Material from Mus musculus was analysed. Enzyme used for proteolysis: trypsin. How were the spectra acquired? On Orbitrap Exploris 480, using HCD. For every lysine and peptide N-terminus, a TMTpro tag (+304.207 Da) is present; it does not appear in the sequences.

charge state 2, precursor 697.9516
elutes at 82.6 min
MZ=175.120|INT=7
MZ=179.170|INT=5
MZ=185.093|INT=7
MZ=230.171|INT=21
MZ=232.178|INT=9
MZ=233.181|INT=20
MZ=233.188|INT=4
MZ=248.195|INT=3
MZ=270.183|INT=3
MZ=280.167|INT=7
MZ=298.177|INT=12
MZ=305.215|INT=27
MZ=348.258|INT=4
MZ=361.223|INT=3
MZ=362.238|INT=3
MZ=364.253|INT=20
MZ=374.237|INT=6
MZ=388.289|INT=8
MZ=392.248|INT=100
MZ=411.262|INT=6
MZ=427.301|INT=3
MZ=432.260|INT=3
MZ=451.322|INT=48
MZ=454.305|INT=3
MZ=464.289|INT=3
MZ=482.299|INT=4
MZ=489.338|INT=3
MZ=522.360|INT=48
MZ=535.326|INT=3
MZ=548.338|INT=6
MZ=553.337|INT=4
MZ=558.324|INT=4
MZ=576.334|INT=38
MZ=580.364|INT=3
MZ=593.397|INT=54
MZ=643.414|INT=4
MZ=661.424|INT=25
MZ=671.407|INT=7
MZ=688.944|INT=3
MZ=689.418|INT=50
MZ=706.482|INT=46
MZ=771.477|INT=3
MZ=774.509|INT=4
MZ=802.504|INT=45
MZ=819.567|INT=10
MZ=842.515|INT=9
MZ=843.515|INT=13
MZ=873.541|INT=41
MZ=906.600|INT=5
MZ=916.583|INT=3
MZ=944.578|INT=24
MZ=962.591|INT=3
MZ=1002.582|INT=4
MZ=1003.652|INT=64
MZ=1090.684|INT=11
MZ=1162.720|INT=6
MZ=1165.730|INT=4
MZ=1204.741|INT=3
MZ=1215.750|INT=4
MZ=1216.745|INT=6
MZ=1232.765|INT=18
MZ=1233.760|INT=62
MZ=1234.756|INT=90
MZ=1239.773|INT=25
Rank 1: SPSILAAK, confident
Modifications: only the fixed ones | Mass error: +6.9 ppm | Explained intensity: 65% | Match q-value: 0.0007 | Measured neutral mass: 1393.889 Da
Marked peaks: PS internal at 185.093, PSI-H2O internal at 280.167, PSI internal at 298.177, intact tag at 305.215, a1 at 364.253, b1 at 392.248, PSIL internal at 411.262, y1 at 451.322, PSILA internal at 482.299, y2 at 522.360, a3 at 548.338, PSILAA internal at 553.337, b3-H2O at 558.324, b3 at 576.334, y3 at 593.397, a4 at 661.424, b4-H2O at 671.407, p-H2O²⁺ at 688.944, b4 at 689.418, y4 at 706.482, a5 at 774.509, b5 at 802.504, y5 at 819.567, b6 at 873.541, y6 at 906.600, a7 at 916.583, b7 at 944.578, y7 at 1003.652